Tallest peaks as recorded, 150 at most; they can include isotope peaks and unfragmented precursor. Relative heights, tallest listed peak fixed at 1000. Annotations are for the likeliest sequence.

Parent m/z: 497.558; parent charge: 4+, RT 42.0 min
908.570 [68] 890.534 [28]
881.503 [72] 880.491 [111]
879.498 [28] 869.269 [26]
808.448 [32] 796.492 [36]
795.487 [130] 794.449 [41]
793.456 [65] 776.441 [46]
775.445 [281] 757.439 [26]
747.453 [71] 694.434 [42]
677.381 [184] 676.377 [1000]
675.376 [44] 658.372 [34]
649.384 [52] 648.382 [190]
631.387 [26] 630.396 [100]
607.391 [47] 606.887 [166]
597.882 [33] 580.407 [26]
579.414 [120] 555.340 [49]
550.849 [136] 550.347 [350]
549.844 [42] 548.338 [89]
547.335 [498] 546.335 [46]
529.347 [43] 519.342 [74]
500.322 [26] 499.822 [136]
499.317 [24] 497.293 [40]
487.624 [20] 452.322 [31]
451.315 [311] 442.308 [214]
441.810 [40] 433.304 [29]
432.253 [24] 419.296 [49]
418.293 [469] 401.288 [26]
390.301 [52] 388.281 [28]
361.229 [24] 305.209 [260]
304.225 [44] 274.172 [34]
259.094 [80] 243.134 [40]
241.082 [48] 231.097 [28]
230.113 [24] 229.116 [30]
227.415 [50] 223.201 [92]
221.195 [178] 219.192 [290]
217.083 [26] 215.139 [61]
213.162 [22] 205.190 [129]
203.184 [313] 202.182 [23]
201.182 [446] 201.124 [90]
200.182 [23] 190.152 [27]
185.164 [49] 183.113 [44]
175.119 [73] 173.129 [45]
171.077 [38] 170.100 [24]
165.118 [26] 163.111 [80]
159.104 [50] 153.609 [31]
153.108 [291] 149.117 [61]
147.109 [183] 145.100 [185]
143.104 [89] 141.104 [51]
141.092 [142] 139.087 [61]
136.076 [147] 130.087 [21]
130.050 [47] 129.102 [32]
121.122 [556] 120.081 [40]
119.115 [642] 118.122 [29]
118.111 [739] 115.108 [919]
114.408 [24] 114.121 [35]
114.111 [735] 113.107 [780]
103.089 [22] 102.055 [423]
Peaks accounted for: 451.315: y1 +K[iTRAQ8plex], 442.308: y2²⁺ +K[iTRAQ8plex], 499.822: y3²⁺ +D, 550.347: y4²⁺ +T, 606.887: y5²⁺ +L, 418.293: b1 +[iTRAQ8plex]-L, 547.335: b2 +E, 676.377: b3 +E, 775.445: b4 +V, 433.304: y1-H2O, 597.882: y5-H2O²⁺, 658.372: b3-H2O, 757.439: b4-H2O, 390.301: a1, 519.342: a2, 648.382: a3, 747.453: a4, 102.055: imm. E, 305.209: whole tag, 113.107: reporter, 114.111: reporter, 114.121: reporter, 115.108: reporter, 118.111: reporter, 118.122: reporter, 119.115: reporter, 121.122: reporter, 419.296: b1 isotope, 452.322: y1 isotope, 500.322: y3²⁺ isotope, 548.338: b2 isotope, 550.849: y4²⁺ isotope, 607.391: y5²⁺ isotope, 649.384: a3 isotope, 677.381: b3 isotope, 776.441: b4 isotope
Top hit: [iTRAQ8plex]-LEEVLTDK[iTRAQ8plex]K[iTRAQ8plex]
Estimated confidence: 99%
PTMs: an iTRAQ 8-plex tag on the N-terminus, an iTRAQ 8-plex tag on K8 and an iTRAQ 8-plex tag on K9; Molecular formula: C68[13C]21H155N20[15N]3O26; Monoisotopic mass: 1986.2129 Da; Backbone bonds with an ion: 8 of 8; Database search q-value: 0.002; Protein match: Glutathione S-transferase omega (LOC102190016, A0A452E5X4); Location: 153-161; Species: Capra hircus; Precursor neutral mass: 1986.203 Da

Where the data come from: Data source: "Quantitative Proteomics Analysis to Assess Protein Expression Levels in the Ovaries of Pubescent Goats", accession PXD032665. This one is from Capra hircus. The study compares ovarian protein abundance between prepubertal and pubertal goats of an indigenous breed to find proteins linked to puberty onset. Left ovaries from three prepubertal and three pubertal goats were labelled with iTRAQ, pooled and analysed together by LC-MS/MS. Protease for the digest: trypsin. The instrument used was Q Exactive HF.